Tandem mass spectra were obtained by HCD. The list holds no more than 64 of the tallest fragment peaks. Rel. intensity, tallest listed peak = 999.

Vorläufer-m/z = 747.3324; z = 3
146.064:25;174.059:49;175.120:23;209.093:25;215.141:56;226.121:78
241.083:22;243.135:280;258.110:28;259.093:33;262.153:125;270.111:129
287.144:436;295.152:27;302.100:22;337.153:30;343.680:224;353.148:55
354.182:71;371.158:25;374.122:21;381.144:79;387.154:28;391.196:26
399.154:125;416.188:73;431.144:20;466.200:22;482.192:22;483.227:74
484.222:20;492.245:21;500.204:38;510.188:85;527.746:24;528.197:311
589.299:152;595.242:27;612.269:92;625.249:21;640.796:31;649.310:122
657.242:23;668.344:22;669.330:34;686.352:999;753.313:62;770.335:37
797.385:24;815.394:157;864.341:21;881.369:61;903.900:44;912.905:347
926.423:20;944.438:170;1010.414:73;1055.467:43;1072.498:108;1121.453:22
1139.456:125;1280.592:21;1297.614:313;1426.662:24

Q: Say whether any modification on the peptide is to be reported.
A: Yes, as follows: acetylation on the N-terminus.

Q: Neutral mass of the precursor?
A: 2238.975 Da [(m/z − 1.00728) × 3].

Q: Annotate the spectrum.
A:
- 175.120: y1+
- 262.153: y2+
- 391.196: y3+
- 492.245: y4+
- 589.299: y5+
- 295.152: y5++
- 686.352: y6+
- 343.680: y6++
- 815.394: y7+
- 944.438: y8+
- 1072.498: y9+
- 1297.614: y11+
- 649.310: y11++
- 1426.662: y12+
- 912.905: y16++
- 174.059: b1+
- 287.144: b2+
- 416.188: b3+
- 668.344: y6-H2O+
- 669.330: y6-NH3+
- 797.385: y7-H2O+
- 926.423: y8-H2O+
- 1055.467: y9-NH3+
- 527.746: y9-H2O++
- 1280.592: y11-NH3+
- 640.796: y11-NH3++
- 903.900: y16-H2O++
- 146.064: a1+
- 215.141: internal LE-CO
- 226.121: internal PQ
- 241.083: internal EE-H2O
- 243.135: internal LE
- 258.110: internal QE
- 259.093: internal EE
- 270.111: internal PGD
- 302.100: internal GDE
- 354.182: internal PQQ
- 374.122: internal DEE
- 387.154: internal QEE
- 399.154: internal EPGD
- 431.144: internal GDEE
- 483.227: internal EPQQ
- 528.197: internal PGDEE
- 612.269: internal PQQEE
- 625.249: internal PGDEEP

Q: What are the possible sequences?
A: (+42.01)-MLEPGDEEPQQEEPPTESR, almost certain

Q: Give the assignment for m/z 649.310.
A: The signal at m/z 649.310 corresponds to y11++, namely the last 11 residues (PQQEEPPTESR), charge 2+.

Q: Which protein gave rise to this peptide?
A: X antigen family member 3 (XAGE3, Q8WTP9), residues 26 to 44.

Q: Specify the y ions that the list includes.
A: y1, y2, y3, y4, y5, y6, y7, y8, y9, y11, y12 and y16.

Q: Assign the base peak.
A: That's y6+ at m/z 686.352, in other words the last 6 residues (PPTESR), charge 1+.